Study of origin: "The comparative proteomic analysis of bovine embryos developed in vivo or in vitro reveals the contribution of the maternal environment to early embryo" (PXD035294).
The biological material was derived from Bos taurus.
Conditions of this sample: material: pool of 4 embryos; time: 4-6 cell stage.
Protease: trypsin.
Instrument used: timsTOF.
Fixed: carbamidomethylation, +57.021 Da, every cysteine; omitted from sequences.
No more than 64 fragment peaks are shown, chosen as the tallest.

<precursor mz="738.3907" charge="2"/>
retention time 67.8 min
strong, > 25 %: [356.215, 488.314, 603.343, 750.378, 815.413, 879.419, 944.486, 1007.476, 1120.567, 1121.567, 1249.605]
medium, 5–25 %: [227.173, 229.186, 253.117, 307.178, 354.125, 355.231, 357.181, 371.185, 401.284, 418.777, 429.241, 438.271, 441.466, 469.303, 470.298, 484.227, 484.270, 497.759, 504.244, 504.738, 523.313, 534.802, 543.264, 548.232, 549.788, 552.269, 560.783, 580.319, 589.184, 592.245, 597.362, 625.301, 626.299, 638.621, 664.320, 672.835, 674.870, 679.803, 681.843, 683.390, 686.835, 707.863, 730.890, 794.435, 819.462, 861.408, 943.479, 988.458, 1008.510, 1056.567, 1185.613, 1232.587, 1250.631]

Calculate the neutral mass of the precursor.
Neutral mass = 2 × (m/z − 1.00728) = 1474.767 Da.

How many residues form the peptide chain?
12 residues in total.

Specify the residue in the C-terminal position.
R, arginine.

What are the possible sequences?
1) LLELQEM(+15.99)DSLLR: almost certain

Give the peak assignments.
227.173 b2; 356.215 b3; 401.284 y3; 469.303 b4; 470.298 y4-H2O; 484.270 int LELQ; 488.314 y4; 504.244 y8²⁺; 552.269 y9-NH3²⁺; 560.783 y9²⁺; 597.362 b5; 603.343 y5; 625.301 y10²⁺; 672.835 y11-H2O²⁺; 681.843 y11²⁺; 750.378 y6; 861.408 y7-H2O; 879.419 y7; 943.479 y8-CH4SO; 988.458 b8; 1007.476 y8; 1056.567 y9-CH4SO; 1120.567 y9; 1121.567 y9 M+1; 1232.587 y10-NH3; 1249.605 y10

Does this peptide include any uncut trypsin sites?
No, none.

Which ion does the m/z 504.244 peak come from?
The identity of the m/z 504.244 peak is y8²⁺: the last 8 residues (QEMDSLLR), charge 2+.